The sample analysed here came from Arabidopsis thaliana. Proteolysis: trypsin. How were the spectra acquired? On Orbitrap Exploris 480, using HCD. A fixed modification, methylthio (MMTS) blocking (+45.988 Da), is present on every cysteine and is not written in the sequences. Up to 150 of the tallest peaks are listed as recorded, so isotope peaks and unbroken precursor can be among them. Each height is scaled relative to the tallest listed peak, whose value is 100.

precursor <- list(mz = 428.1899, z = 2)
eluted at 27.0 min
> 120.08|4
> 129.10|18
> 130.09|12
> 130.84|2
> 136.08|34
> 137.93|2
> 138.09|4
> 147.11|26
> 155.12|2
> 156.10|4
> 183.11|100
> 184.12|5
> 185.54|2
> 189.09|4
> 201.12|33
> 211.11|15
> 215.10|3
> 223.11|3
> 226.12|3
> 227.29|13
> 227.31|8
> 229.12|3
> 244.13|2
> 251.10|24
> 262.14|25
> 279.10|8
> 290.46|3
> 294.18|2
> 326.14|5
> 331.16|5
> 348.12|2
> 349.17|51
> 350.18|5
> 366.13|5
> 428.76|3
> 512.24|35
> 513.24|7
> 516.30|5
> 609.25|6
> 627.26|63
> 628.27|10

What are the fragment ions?
147.11 = y1 +K, 262.14 = y2 +D, 349.17 = y3 +S, 512.24 = y4 +Y, 627.26 = y5 +D, 229.12 = b2 +EV, 129.10 = y1-H2O, 130.09 = y1-NH3, 244.13 = y2-H2O, 331.16 = y3-H2O, 609.25 = y5-H2O, 211.11 = b2-H2O, 326.14 = b3-H2O, 201.12 = a2, 215.10 = internal VD, 223.11 = internal YS-CO, 251.10 = internal YS, 279.10 = internal DY, 348.12 = internal DYS-H2O, 366.13 = internal DYS, 136.08 = imm. Y, 350.18 = y3 M+1, 513.24 = y4 M+1, 628.27 = y5 M+1

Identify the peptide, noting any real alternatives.
1. EVDYSDK - almost certain, 99%

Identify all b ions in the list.
b2.

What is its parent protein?
Phosphoenolpyruvate carboxykinase (ATP) 1 (PCK1, Q9T074), residues 442 to 448 (not unique: other genes encoding it, 3).